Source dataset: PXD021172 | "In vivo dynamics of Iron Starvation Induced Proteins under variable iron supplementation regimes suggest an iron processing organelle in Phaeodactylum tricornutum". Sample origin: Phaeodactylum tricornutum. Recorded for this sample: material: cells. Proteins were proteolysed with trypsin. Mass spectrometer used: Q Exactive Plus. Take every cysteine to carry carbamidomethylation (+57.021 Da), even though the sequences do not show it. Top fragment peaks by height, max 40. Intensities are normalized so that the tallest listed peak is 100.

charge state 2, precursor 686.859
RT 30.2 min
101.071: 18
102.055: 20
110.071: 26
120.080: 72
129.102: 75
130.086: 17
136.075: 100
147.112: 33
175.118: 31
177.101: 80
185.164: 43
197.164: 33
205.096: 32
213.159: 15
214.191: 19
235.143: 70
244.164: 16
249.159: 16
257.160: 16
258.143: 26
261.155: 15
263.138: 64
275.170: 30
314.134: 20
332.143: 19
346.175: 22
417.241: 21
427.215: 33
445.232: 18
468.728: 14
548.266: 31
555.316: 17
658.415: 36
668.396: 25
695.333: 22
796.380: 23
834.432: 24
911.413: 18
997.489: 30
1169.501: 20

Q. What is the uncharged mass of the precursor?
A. 1371.703 Da, which is the difference m/z − 1.00728 multiplied by 2.

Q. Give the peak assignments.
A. 136.075 (Imm-Y), 129.102 (y1-18), 235.143 (a2), 263.138 (b2), 147.112 (y1), 997.489 (y10), 275.170 (y2), 258.143 (y2-17), 834.432 (y9), 695.333 (b6-18), 417.241 (y4), 101.071 (Imm-Q), 130.086 (y1-17), 257.160 (y2-18)

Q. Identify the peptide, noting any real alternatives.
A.
  VYIYSSGSVAAQK (prob. 0.99)